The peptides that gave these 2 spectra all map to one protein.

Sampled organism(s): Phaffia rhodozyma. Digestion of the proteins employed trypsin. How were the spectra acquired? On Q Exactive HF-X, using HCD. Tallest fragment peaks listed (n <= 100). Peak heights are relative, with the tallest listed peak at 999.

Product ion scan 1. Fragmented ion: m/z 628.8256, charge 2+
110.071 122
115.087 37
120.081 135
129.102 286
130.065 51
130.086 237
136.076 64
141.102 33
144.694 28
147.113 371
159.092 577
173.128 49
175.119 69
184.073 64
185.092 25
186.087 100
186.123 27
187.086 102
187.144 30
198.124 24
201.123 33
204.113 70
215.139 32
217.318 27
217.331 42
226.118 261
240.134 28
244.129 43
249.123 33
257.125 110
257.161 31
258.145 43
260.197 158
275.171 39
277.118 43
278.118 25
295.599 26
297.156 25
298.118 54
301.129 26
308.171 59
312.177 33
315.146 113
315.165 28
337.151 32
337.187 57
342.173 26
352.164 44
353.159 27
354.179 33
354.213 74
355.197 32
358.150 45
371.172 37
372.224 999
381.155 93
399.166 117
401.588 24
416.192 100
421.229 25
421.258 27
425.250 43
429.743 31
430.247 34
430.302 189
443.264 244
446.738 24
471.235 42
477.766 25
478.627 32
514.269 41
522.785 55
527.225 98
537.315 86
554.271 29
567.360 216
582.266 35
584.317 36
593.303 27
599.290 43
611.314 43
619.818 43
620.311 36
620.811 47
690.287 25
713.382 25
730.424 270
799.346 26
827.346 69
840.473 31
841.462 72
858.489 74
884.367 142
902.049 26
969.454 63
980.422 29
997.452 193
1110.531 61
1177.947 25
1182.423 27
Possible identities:
- [Gln->pyro-Glu]-QTWQYHGIIK (0.99)
Identified fragments:
| m/z | ion |
|---|---|
| 147.113 | y(1) |
| 260.197 | y(2) |
| 430.302 | y(4) |
| 567.360 | y(5) |
| 730.424 | y(6) |
| 858.489 | y(7) |
| 429.743 | y(7)²⁺ |
| 522.785 | y(8)²⁺ |
| 399.166 | b(3) |
| 527.225 | b(4) |
| 690.287 | b(5) |
| 827.346 | b(6) |
| 884.367 | b(7) |
| 997.452 | b(8) |
| 1110.531 | b(9) |
| 129.102 | y(1)-H2O |
| 130.086 | y(1)-NH3 |
| 841.462 | y(7)-NH3 |
| 421.229 | y(7)-NH3²⁺ |
| 514.269 | y(8)-NH3²⁺ |
| 381.155 | b(3)-H2O |
| 980.422 | b(8)-NH3 |
| 185.092 | a(2) |
| 371.172 | a(3) |
| 799.346 | a(6) |
| 969.454 | a(8) |
| 619.818 | prec-H2O²⁺ |
| 620.311 | prec-NH3²⁺ |
| 301.129 | int(YH) |
| 308.171 | int(HGI) |
| 315.146 | int(WQ) |
| 358.150 | int(YHG) |
| 416.192 | int(TWQ) |
| 421.258 | int(HGII) |
| 471.235 | int(YHGI) |
| 110.071 | imm(H) |
| 136.076 | imm(Y) |
| 159.092 | imm(W) |
| 430.247 | y(7)²⁺ 13C |
| 620.811 | prec-NH3²⁺ 13C |

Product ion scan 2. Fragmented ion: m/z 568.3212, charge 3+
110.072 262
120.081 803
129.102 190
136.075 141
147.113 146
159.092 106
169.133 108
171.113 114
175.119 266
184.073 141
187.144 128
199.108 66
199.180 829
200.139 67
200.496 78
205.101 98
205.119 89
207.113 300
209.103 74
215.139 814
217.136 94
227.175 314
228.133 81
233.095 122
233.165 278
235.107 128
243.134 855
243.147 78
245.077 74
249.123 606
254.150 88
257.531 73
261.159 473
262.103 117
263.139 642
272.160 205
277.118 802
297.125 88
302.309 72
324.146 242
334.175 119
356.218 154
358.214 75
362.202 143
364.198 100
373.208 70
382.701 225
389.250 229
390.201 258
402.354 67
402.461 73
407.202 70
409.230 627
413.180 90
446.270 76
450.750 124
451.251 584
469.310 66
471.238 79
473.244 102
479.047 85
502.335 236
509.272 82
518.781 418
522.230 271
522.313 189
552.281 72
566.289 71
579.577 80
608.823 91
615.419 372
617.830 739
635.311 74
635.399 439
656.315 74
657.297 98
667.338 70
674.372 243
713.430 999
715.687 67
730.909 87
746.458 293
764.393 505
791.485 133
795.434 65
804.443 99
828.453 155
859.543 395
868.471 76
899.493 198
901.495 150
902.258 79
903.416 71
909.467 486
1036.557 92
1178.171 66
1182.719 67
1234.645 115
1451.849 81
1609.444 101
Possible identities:
- IEILPTHADPGLIASR (0.99)
Identified fragments:
| m/z | ion |
|---|---|
| 175.119 | y(1) |
| 446.270 | y(4) |
| 713.430 | y(7) |
| 828.453 | y(8) |
| 899.493 | y(9) |
| 1036.557 | y(10) |
| 518.781 | y(10)²⁺ |
| 1234.645 | y(12) |
| 617.830 | y(12)²⁺ |
| 674.372 | y(13)²⁺ |
| 730.909 | y(14)²⁺ |
| 795.434 | y(15)²⁺ |
| 243.134 | b(2) |
| 356.218 | b(3) |
| 608.823 | y(12)-H2O²⁺ |
| 215.139 | a(2) |
| 254.150 | int(IAS-H2O) |
| 272.160 | int(IAS) |
| 407.202 | int(PTHA) |
| 522.230 | int(PTHAD) |
| 110.072 | imm(H) |
Probably mixed in: IFIPTGFQSK/2 at m/z 569.32, with y(1) 147.113, b(2) 261.159, y(3) 362.202, y(4) 509.272, y(5) 566.289, y(6) 667.338, y(7) 764.393

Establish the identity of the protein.
assimilatory sulfite reductase (NADPH) (A0A0F7SFS4).

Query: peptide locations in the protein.
IEILPTHADPGLIASR (40-55), QTWQYHGIIK (957-966).

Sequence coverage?
26 out of 1424 residues (2%).